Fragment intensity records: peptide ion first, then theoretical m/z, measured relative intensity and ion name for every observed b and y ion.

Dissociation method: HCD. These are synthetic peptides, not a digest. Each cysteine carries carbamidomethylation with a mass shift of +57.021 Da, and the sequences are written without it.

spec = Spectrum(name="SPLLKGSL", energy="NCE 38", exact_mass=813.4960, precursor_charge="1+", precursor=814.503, msms=[(298.176,100,"b3+"),(185.092,53,"b2+"),(404.250,33,"y4+"),(411.260,15,"b4+"),(596.377,8,"b6+"),(517.334,5,"y5+"),(219.134,2,"y2+"),(683.409,2,"b7+"),(539.355,2,"b5+"),(132.102,1,"y1+"),(727.471,1,"y7+")])

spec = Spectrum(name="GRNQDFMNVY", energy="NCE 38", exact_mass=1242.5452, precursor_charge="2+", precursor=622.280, msms=[(963.410,100,"b8+"),(571.258,94,"b5+"),(718.327,59,"b6+"),(849.367,41,"b7+"),(182.081,30,"y1+"),(281.150,10,"y2+"),(456.231,6,"b4+"),(359.667,5,"b6++"),(328.173,5,"b3+"),(531.743,4,"b9++"),(286.133,4,"b5++"),(1062.479,4,"b9+"),(673.301,2,"y5+"),(425.187,2,"b7++")])

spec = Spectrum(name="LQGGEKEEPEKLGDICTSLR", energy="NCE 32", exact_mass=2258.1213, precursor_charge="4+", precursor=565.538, msms=[(673.333,100,"y18+++"),(476.283,46,"y4+"),(636.313,45,"y5+"),(921.446,42,"y8+"),(242.150,33,"b2+"),(694.864,29,"y12++"),(749.397,19,"y6+"),(1034.530,18,"y9+"),(375.235,18,"y3+"),(716.020,17,"y19+++"),(175.119,14,"y1+"),(581.816,13,"y10++"),(755.873,11,"b14++"),(823.906,10,"y14++"),(864.424,10,"y7+"),(592.305,9,"y15+++"),(759.385,6,"y13++"),(318.660,5,"y5++"),(654.326,5,"y17+++"),(288.203,4,"y2+"),(812.415,4,"b15++"),(517.769,4,"y9++"),(871.416,4,"b8+"),(887.954,4,"y15++"),(463.578,3,"y12+++"),(299.171,3,"b3+"),(698.359,3,"b13++"),(646.337,3,"y11++"),(238.645,2,"y4++"),(1162.625,2,"y10+"),(485.235,2,"b5+"),(356.193,2,"b4+"),(1097.511,2,"b10+"),(669.849,2,"b12++")])

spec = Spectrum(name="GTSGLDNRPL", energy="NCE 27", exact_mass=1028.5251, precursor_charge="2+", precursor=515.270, msms=[(614.326,100,"y5+"),(784.431,27,"y7+"),(871.463,25,"y8+"),(499.299,23,"y4+"),(436.235,18,"y8++"),(727.410,17,"y6+"),(159.076,15,"b2+"),(364.208,13,"y6++"),(229.155,9,"y2+"),(385.256,7,"y3+"),(416.214,7,"b5+"),(303.130,5,"b4+"),(801.385,5,"b8+"),(246.108,3,"b3+"),(392.719,2,"y7++"),(486.759,2,"y9++"),(531.241,1,"b6+"),(132.102,1,"y1+"),(307.666,1,"y5++"),(449.723,1,"b9++"),(401.196,1,"b8++")])

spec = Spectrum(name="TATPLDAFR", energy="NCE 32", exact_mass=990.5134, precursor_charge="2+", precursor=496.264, msms=[(718.388,100,"y6+"),(359.698,54,"y6++"),(173.092,50,"b2+"),(508.251,33,"y4+"),(621.336,30,"y5+"),(393.224,21,"y3+"),(819.436,20,"y7+"),(410.222,13,"y7++"),(274.140,11,"b3+"),(175.119,5,"y1+"),(322.187,2,"y2+"),(890.473,2,"y8+"),(311.171,1,"y5++")])

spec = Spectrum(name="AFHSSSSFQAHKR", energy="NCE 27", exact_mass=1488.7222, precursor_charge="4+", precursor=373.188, msms=[(437.238,100,"y7++"),(393.722,96,"y6++"),(511.310,94,"y4+"),(567.786,69,"y10++"),(175.119,58,"y1+"),(639.369,52,"y5+"),(473.569,43,"y12+++"),(424.546,41,"y11+++"),(480.754,40,"y8++"),(440.273,35,"y3+"),(303.214,29,"y2+"),(320.188,24,"y5++"),(356.172,21,"b3+"),(524.270,18,"y9++"),(256.159,13,"y4++"),(291.828,11,"y7+++"),(443.204,10,"b4+"),(220.640,9,"y3++"),(530.236,8,"b5+")])

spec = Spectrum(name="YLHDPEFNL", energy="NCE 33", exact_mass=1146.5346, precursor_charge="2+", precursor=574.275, msms=[(529.241,100,"b4+"),(755.336,64,"b6+"),(414.214,39,"b3+"),(902.404,27,"b7+"),(132.102,23,"y1+"),(246.145,21,"y2+"),(1016.447,12,"b8+"),(378.172,7,"b6++"),(451.706,3,"b7++"),(393.213,2,"y3+"),(277.155,2,"b2+"),(871.394,1,"y7+"),(313.650,1,"b5++"),(619.309,1,"y5+"),(508.727,1,"b8++"),(265.124,1,"b4++")])

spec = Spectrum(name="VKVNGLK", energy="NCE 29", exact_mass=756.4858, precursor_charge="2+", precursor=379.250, msms=[(530.330,100,"y5+"),(658.425,46,"y6+"),(329.716,31,"y6++"),(431.261,20,"y4+"),(147.113,16,"y1+"),(317.218,12,"y3+"),(228.171,8,"b2+"),(260.197,4,"y2+"),(327.239,3,"b3+"),(498.303,2,"b5+"),(611.388,1,"b6+")])

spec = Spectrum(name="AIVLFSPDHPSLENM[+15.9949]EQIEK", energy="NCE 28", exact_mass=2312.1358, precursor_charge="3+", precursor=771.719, msms=[(958.938,100,"y16++"),(885.404,67,"y15++"),(1015.480,67,"y17++"),(284.197,63,"b3+"),(185.128,57,"b2+"),(1065.015,49,"y18++"),(841.888,36,"y14++"),(1333.630,14,"y11+"),(397.281,12,"b4+"),(735.848,10,"y12++"),(667.319,5,"y11++"),(276.155,5,"y2+"),(907.419,5,"y7+"),(793.362,4,"y13++"),(793.376,4,"y6+"),(517.298,2,"y4+"),(147.113,2,"y1+"),(544.349,2,"b5+"),(1036.462,2,"y8+"),(389.239,1,"y3+")])

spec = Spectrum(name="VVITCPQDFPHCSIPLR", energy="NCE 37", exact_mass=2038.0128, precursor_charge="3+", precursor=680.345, msms=[(979.514,100,"y8+"),(199.144,98,"b2+"),(385.256,60,"y3+"),(733.864,50,"y12++"),(745.403,36,"y6+"),(1126.583,34,"y9+"),(175.119,27,"y1+"),(441.734,24,"y7++"),(585.372,24,"y5+"),(1241.609,23,"y10+"),(1466.721,23,"y12+"),(490.261,20,"y8++"),(882.461,18,"y7+"),(498.340,10,"y4+"),(312.228,9,"b3+"),(563.795,7,"y9++"),(1369.668,6,"y11+"),(685.338,5,"y11++"),(621.308,5,"y10++"),(813.879,4,"y13++"),(413.276,4,"b4+"),(288.203,3,"y2+"),(1626.752,1,"y13+"),(573.307,1,"b5+"),(864.403,1,"y14++")])

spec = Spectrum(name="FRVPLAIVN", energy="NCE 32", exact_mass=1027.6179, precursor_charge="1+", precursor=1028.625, msms=[(896.572,100,"b8+"),(304.177,53,"b2+"),(626.387,48,"y6+"),(797.503,41,"b7+"),(403.245,34,"b3+")])

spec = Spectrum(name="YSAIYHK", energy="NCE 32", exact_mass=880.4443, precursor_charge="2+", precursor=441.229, msms=[(718.388,100,"y6+"),(284.172,64,"y2+"),(631.356,63,"y5+"),(447.235,59,"y3+"),(147.113,35,"y1+"),(251.103,25,"b2+"),(560.319,24,"y4+"),(435.224,4,"b4+"),(359.698,3,"y6++")])

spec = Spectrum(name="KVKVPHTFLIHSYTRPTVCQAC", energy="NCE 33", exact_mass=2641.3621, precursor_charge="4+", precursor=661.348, msms=[(179.048,100,"y1+"),(250.086,16,"y2+"),(228.171,8,"b2+"),(455.334,7,"b4+"),(755.749,5,"b19+++"),(525.827,4,"b9++"),(650.898,3,"b11++"),(356.266,3,"b3+"),(798.435,3,"b20+++"),(582.369,3,"b10++"),(702.405,2,"b18+++"),(469.285,2,"b8++"),(345.227,1,"b6++"),(1163.730,1,"b10+"),(1094.525,1,"y18++"),(694.414,1,"b12++"),(313.192,1,"b8+++"),(853.411,1,"y14++"),(463.278,1,"b12+++"),(1050.646,1,"b9+"),(669.383,1,"b17+++"),(822.114,1,"b21+++"),(395.750,1,"b7++"),(603.349,1,"b15+++"),(434.268,1,"b11+++")])